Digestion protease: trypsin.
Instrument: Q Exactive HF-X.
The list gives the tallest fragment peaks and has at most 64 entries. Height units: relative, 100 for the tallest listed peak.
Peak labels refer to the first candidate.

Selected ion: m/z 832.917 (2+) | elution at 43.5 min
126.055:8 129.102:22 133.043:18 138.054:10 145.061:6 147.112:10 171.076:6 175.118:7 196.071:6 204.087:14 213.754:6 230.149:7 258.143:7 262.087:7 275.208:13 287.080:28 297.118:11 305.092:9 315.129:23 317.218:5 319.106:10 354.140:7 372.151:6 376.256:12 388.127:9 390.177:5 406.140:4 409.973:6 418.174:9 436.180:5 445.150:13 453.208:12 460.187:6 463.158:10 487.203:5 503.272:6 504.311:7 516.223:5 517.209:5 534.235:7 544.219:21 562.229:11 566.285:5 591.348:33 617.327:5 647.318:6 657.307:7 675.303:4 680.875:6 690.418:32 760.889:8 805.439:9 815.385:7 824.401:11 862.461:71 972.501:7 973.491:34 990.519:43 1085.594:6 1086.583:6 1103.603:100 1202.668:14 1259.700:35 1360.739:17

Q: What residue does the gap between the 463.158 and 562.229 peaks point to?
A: Gap: 99.071 | Match: valine (V) | Residue mass: 99.068

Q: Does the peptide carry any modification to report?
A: Yes. What should be reported: carbamidomethylation on C3.

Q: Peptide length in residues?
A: The peptide is 16 residues long.

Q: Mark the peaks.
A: 147.112: y1 | 275.208: y2 | 376.256: y3 | 504.311: y4 | 591.348: y5 | 690.418: y6 | 805.439: y7 | 862.461: y8 | 990.519: y9 | 1103.603: y10 | 1202.668: y11 | 1259.700: y12 | 1360.739: y13 | 680.875: y13^2 | 760.889: y14^2 | 145.061: b2 | 305.092: b3 | 406.140: b4 | 463.158: b5 | 562.229: b6 | 675.303: b7 | 129.102: y1-H2O | 972.501: y9-H2O | 973.491: y9-NH3 | 1085.594: y10-H2O | 1086.583: y10-NH3 | 287.080: b3-H2O | 388.127: b4-H2O | 445.150: b5-H2O | 544.219: b6-H2O | 657.307: b7-H2O | 534.235: a6 | 647.318: a7 | 824.401: prec-NH3^2 | 230.149: TK internal | 258.143: TGV internal | 262.087: C[Carbamidomethyl]T internal | 319.106: C[Carbamidomethyl]TG internal | 418.174: C[Carbamidomethyl]TGV internal | 133.043: immonium C(cam)

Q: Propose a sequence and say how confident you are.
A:
#1 GSC[Carbamidomethyl]TGVLQGDVSQTKK (prob. 99%)

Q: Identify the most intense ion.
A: The peak at m/z 1103.603 is y10: the last 10 residues (LQGDVSQTKK), charge 1+.

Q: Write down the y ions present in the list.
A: y1, y2, y3, y4, y5, y6, y7, y8, y9, y10, y11, y12, y13 and y14.

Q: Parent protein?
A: Dienelactone hydrolase domain-containing protein (DPMN_183205, A0A9D4DHS5, Dreissena polymorpha), residues 30 to 45.

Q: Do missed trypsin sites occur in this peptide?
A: 1: after K15.